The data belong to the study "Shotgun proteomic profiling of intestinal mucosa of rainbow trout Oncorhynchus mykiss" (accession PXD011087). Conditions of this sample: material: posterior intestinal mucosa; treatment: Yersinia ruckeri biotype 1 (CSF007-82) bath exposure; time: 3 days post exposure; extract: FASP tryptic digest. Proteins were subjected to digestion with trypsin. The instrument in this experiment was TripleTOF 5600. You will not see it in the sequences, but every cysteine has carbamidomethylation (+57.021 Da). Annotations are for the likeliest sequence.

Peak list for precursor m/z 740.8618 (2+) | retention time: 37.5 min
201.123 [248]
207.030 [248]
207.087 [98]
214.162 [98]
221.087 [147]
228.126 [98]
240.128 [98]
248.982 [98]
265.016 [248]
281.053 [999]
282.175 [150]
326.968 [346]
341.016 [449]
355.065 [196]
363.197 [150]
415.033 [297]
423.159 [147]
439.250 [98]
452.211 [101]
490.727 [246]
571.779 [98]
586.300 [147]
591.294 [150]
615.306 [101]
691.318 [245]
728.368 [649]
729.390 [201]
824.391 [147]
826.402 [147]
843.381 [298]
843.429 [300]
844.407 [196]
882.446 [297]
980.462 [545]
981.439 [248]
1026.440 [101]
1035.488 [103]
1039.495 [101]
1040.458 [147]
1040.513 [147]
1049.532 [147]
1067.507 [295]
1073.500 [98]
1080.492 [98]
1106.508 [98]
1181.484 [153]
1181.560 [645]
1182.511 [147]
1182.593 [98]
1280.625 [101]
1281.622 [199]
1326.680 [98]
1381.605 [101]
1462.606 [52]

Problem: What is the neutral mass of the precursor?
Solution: Take the m/z, subtract 1.00728, multiply what remains by 2, and you get 1479.709 Da.

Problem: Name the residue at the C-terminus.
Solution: It is arginine (R).

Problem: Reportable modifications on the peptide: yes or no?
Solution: None.

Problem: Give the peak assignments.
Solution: 586.300: y4, 728.368: y6, 980.462: y8, 490.727: y8(2+), 1067.507: y9, 1280.625: y11, 691.318: y12(2+), 201.123: b2, 824.391: b8

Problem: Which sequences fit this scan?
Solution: VTVNSHDAAFTYR, high

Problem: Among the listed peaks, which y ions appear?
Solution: y4, y6, y8, y9, y11 and y12.